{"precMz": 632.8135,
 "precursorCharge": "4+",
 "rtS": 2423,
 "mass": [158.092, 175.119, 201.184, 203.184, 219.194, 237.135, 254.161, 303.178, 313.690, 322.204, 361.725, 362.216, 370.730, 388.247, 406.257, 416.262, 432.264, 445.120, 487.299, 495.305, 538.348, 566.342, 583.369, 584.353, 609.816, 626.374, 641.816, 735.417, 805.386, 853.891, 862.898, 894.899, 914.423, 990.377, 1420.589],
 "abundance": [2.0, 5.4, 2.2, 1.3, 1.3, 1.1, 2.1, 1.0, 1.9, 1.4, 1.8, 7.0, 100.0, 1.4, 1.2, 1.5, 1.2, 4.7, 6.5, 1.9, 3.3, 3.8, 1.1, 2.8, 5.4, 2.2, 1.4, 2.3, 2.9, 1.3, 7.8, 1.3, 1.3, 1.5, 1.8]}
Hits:
1. [iTRAQ8plex]-TTLDRM[Oxidation]EDFEDDPRALGAR (confidence 0.99)
Modifications: an iTRAQ 8-plex tag on the N-terminus and oxidation on M6; Chemical formula: C98[13C]7H170N31[15N]O38S; Theoretical neutral mass: 2527.2280 Da; Precursor error: -1.2 ppm; Cleavages seen: 9 of 18; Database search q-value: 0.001; Precursor neutral mass: 2527.225 Da; Residues whose order the peaks leave open: T2-D4, R5-D8, F9-D12, G17-A18
Annotation: 370.73: y7++, 362.22: y7-NH3++, 487.30: y5, 175.12: y1, 566.34: int. PRALGA, 735.42: b4, 626.37: y6-NH3, 254.16: int. PR, 158.09: y1-NH3, 495.31: int. PRALG, 313.69: y6-NH3++, 416.26: y4, 322.20: y6++, 641.82: b8++, 894.90: b12++, 406.26: b1, 303.18: y3

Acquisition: The sample comes from Rattus rattus. Experimental condition: material: INS-1E insulinoma cells; strain: INS-1E. Protease for the digest: trypsin. Peptides were fragmented with HCD and the spectra were recorded on LTQ Orbitrap Velos.